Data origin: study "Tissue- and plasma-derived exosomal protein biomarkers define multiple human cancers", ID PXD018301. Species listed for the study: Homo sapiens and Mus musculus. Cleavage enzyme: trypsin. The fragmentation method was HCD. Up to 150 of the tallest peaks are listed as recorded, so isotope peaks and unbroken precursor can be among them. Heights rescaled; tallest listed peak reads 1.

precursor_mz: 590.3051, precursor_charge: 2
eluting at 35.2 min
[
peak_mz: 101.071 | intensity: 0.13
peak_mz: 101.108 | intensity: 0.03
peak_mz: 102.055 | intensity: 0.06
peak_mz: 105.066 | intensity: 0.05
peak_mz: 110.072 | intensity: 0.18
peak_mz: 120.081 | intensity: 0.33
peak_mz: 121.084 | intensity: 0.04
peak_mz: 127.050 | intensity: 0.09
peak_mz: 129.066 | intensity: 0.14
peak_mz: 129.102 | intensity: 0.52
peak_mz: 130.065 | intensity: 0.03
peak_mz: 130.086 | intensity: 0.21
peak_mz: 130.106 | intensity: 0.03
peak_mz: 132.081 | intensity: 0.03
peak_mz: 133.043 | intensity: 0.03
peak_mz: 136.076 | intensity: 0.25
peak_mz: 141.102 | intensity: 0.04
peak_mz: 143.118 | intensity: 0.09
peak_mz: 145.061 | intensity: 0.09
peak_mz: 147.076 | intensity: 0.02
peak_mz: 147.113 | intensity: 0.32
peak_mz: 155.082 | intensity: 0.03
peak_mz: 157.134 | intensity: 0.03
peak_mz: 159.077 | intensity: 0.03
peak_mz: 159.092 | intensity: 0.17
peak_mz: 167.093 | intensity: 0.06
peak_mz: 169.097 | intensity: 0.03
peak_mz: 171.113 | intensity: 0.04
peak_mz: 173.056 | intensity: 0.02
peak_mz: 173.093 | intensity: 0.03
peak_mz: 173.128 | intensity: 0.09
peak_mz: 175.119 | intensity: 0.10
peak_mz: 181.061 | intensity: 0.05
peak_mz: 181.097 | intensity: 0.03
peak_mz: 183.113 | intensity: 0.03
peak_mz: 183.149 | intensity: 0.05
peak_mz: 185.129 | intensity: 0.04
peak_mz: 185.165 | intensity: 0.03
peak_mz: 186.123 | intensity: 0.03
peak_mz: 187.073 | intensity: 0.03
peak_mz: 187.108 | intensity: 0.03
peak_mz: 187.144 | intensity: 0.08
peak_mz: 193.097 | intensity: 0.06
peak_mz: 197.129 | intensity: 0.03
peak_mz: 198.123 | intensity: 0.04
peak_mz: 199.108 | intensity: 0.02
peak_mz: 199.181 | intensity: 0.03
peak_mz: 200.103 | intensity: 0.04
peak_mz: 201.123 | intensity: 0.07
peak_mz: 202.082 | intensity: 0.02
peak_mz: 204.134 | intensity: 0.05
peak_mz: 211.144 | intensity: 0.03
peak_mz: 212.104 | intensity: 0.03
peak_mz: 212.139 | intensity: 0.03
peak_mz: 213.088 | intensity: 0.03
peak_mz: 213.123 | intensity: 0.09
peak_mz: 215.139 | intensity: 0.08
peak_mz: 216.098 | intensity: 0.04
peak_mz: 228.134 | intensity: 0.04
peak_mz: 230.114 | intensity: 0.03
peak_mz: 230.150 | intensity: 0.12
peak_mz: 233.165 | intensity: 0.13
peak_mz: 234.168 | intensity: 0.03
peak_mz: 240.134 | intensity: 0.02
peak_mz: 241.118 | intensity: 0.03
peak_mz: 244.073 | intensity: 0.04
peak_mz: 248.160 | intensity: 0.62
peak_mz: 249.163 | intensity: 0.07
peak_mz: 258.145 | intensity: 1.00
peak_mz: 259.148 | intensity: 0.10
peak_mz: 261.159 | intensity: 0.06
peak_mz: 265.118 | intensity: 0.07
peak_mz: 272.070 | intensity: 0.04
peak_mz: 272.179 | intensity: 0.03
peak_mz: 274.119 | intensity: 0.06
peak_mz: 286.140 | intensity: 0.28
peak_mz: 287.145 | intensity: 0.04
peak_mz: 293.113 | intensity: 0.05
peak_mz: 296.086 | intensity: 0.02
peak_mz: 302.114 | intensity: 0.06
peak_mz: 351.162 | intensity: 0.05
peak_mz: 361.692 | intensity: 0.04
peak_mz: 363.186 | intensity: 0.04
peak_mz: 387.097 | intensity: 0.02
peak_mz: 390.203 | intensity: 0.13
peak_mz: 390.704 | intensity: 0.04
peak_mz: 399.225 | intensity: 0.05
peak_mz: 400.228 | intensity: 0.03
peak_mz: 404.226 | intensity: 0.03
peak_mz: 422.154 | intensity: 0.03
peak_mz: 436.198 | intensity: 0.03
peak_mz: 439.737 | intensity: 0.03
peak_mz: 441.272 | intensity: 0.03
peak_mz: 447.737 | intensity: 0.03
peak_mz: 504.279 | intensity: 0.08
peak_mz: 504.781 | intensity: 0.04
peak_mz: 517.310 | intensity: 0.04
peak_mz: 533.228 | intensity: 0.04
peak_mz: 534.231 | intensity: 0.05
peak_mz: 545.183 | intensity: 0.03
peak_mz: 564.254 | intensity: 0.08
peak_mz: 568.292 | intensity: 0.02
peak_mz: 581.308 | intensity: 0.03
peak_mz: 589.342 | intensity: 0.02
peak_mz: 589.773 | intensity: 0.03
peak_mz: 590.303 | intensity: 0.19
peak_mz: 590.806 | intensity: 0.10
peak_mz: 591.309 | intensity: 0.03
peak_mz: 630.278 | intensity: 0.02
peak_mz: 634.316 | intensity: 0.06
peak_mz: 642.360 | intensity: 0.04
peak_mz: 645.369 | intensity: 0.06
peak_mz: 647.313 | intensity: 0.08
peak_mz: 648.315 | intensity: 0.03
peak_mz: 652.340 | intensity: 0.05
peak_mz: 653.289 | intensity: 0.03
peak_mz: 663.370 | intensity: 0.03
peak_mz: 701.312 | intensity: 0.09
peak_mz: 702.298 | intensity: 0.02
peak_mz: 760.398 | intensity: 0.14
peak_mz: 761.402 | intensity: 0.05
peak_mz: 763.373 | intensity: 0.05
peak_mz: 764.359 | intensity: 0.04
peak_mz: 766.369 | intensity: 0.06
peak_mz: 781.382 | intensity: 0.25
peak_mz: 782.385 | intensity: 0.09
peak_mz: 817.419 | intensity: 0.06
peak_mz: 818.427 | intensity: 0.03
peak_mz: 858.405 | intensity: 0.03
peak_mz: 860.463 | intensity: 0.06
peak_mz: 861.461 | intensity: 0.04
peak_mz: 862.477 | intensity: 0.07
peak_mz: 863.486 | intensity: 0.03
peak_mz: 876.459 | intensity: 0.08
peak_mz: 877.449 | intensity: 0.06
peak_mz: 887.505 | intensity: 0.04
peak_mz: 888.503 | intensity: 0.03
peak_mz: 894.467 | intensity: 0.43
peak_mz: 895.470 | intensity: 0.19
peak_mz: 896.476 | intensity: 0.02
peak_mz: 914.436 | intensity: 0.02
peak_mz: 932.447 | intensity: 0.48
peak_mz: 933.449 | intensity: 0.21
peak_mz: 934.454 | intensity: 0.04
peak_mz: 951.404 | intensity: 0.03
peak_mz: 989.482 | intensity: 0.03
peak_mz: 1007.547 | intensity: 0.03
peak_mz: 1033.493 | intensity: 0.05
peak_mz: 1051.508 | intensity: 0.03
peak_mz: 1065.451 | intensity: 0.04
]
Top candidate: [Carbamidomethyl]-DLLFRDDTK
How sure: likely, 65%
Other possibilities: D[Carbamidomethyl]LLFRDDTK - long shot, 20%
The doubt is over which residue is modified.
Measured neutral mass: 1178.596 Da
Interpreted peaks, assuming the first:
| m/z | ion |
|---|---|
| 101.108 | immonium K |
| 120.081 | immonium F |
| 121.084 | immonium F M+1 |
| 129.102 | y1-H2O |
| 130.086 | y1-NH3 |
| 130.106 | y1-H2O M+1 |
| 145.061 | a1 |
| 147.113 | y1 |
| 173.056 | b1 |
| 230.150 | y2-H2O |
| 233.165 | int(LF-CO) |
| 234.168 | int(LF-CO) M+1 |
| 248.160 | y2 |
| 249.163 | y2 M+1 |
| 258.145 | a2 |
| 259.148 | a2 M+1 |
| 261.159 | int(LF) |
| 286.140 | b2 |
| 287.145 | b2 M+1 |
| 363.186 | y3 |
| 399.225 | b3 |
| 400.228 | b3 M+1 |
| 447.737 | y7++ |
| 504.279 | y8++ |
| 504.781 | y8++ M+1 |
| 534.231 | int(FRDD) |
| 590.303 | precursor++ |
| 590.806 | precursor++ M+1 |
| 591.309 | precursor++ M+2 |
| 634.316 | y5 |
| 763.373 | y6-H2O |
| 764.359 | y6-NH3 |
| 781.382 | y6 |
| 782.385 | y6 M+1 |
| 817.419 | b6 |
| 818.427 | b6 M+1 |
| 876.459 | y7-H2O |
| 877.449 | y7-NH3 |
| 894.467 | y7 |
| 895.470 | y7 M+1 |
| 896.476 | y7 M+2 |
| 914.436 | b7-H2O |
| 932.447 | b7 |
| 933.449 | b7 M+1 |
| 934.454 | b7 M+2 |
| 1007.547 | y8 |
| 1033.493 | b8 |